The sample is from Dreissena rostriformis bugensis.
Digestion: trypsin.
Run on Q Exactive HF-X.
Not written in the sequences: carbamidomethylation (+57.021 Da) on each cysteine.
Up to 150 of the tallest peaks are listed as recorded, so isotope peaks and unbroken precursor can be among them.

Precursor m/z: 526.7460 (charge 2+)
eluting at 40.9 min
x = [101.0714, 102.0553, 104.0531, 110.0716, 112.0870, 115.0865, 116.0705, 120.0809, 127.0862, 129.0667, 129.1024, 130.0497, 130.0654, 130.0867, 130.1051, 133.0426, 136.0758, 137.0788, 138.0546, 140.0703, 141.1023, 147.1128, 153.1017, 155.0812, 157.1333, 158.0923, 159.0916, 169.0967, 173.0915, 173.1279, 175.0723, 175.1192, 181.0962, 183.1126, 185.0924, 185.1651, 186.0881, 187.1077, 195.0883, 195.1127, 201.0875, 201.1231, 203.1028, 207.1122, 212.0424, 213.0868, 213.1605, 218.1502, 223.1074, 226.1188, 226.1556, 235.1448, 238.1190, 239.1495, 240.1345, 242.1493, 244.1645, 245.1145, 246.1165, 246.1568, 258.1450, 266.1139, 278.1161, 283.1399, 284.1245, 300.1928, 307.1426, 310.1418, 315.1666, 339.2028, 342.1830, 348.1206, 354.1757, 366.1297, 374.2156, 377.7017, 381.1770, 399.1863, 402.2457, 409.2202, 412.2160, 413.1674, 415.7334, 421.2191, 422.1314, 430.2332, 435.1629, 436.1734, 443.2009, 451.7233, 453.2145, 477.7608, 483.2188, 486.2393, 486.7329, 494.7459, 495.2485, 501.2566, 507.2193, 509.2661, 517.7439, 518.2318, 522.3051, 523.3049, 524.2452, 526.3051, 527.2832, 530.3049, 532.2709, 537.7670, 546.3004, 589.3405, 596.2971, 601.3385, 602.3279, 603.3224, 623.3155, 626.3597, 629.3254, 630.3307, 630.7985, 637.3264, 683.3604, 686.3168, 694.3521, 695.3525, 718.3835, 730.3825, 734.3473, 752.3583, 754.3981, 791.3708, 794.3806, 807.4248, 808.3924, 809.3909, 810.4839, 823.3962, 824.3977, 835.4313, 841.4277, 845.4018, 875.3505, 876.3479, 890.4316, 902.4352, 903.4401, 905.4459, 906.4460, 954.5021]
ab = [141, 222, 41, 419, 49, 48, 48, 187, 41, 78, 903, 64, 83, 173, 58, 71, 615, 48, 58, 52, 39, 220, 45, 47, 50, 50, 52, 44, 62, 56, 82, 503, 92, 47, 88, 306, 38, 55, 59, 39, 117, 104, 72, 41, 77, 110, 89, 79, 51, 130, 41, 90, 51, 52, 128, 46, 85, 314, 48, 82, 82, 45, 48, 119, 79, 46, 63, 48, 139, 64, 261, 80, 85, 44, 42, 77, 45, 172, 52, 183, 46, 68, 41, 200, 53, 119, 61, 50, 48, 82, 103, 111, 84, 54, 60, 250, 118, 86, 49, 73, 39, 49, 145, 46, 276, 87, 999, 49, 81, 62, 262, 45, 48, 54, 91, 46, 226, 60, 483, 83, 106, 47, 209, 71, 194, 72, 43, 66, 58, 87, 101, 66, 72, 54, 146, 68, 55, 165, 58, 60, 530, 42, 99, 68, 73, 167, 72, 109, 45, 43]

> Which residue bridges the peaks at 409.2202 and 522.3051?
A residue mass of 113.0841, that of leucine or isoleucine (L/I), matches the observed gap of 113.0849.

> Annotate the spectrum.
ion	m/z
y1 +R	175.1192
y2 +A	246.1568
y3 +Y	409.2202
y4 +I	522.3051
y5 +D	637.3264
y6 +G	694.3521
y7 +N	808.3924
y8 +P	905.4459
y1-NH3	158.0923
y7-NH3	791.3708
b2-CH4SO	181.0962
precursor-CH4SO(2+)	494.7459
precursor-H2O(2+)	517.7439
precursor-NH3(2+)	518.2318
imm M	104.0531
imm R-NH3	112.0870
imm Y	136.0758
imm Y iso1	137.0788
precursor-CH4SO(2+) iso1	495.2485
y4 iso1	523.3049
y6 iso1	695.3525
y7 iso1	809.3909
y8 iso1	906.4460

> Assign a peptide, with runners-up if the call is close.
M(+15.99)PNGDIYAR (prob. 99%)

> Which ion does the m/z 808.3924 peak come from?
The identity of the m/z 808.3924 peak is y7: the last 7 residues (NGDIYAR), charge 1+.

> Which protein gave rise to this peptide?
N-acyl-aliphatic-L-amino acid amidohydrolase (DPMN_118099, A0A9D4GJG0, Dreissena polymorpha), residues 94 to 102; it is shared, with other genes numbering 1.

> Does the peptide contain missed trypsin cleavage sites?
Zero missed sites.

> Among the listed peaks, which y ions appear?
y1, y2, y3, y4, y5, y6, y7 and y8.